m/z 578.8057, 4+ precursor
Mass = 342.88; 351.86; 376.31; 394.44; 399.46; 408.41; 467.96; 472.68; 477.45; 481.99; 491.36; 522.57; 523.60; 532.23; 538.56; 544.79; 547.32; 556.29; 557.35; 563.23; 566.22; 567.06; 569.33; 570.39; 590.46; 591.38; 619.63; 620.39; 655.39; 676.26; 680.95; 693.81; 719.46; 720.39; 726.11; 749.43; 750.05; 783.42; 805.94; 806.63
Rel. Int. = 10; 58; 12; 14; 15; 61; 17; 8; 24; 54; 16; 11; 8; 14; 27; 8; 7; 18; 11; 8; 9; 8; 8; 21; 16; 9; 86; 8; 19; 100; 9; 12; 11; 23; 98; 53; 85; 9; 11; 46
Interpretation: HPDSHQLFIGNLPHEVDK(tmt) (0.99)
Theoretical neutral mass: 2311.1912 Da; Intensity explained: 62%; From protein: Ras GTPase-activating protein-binding protein 1 (G3BP1, Q13283); Neutral mass: 2311.194 Da; Order not fixed by the main ion series: P2-Q6, G10-L12, P13-H14
Fragment annotation:
351.86 b6++
376.31 y1+
408.41 b7++
477.45 y6++
481.99 b8++
491.36 y2+
538.56 b9++
556.29 b5-H2O+
590.46 y3+
619.63 y9++
676.26 y10++
719.46 y4+
726.11 y17+++
749.43 y11++
805.94 y12++

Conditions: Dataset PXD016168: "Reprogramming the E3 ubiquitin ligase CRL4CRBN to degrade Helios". Taxon: Homo sapiens. Recorded for this sample: run type: fraction series; strain: Jurkat; material: cells; health: T-cell acute lymphoblastic leukemia cell line; time: 4 hours; tmt channels: vehicle (DMSO) x3, ALV1 1 µM, ALV2 1 µM; fraction: 23. Digested with trypsin. The peptide ions were fragmented by CID; the mass spectrometer was Orbitrap Fusion Lumos. The fragment scans are low resolution (about ±0.5 m/z).